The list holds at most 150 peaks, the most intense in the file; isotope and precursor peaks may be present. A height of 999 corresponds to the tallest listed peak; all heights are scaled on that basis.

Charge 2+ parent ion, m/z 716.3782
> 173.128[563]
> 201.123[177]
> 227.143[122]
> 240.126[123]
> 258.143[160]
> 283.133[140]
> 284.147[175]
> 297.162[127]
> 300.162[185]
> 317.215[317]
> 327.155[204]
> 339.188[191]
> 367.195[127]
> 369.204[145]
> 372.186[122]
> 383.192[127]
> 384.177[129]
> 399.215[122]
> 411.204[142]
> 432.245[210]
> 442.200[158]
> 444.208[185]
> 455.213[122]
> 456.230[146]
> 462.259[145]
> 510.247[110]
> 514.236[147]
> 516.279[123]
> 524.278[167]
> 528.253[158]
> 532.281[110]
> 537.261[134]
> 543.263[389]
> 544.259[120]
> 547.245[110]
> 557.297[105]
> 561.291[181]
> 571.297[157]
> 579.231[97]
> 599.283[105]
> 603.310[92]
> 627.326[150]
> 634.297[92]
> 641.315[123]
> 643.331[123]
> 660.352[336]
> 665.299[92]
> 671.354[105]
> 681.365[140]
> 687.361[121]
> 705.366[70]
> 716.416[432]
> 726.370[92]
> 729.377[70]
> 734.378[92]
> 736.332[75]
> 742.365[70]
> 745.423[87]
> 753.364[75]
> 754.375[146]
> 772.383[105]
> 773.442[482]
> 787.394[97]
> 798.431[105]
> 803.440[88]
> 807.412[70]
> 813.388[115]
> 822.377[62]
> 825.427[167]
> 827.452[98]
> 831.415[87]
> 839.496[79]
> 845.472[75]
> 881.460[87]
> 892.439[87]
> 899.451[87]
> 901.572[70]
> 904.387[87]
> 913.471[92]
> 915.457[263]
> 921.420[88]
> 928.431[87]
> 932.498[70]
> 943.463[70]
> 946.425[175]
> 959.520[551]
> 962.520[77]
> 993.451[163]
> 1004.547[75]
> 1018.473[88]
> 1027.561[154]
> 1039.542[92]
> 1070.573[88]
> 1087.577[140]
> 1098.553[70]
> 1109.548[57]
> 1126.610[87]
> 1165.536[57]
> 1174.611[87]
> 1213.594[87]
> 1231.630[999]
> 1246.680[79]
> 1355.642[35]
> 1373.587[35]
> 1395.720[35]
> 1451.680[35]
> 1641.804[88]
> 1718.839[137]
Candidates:
- TVGSQWLVEDGLK 0.99
Elemental formula: C64H102N16O21
Calculated mass: 1430.7405 Da
Mass error: +0.9 ppm
Intensity explained: 30%
Bond coverage: 9 of 12
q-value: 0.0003
Explained peaks:
mz,ion
317.22,y3
432.25,y4
561.29,y5
660.35,y6
773.44,y7
959.52,y8
1087.58,y9
1174.61,y10
1231.63,y11
201.12,b2
258.14,b3
544.26,y5-NH3
643.33,y6-NH3
173.13,a2
372.19,VGSQ internal

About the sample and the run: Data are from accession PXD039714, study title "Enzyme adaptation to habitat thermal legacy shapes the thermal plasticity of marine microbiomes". Sample conditions: organism: marine sediment microbial community; material: marine sediment proteome. Digestion of the proteins employed trypsin. Run on TripleTOF 5600.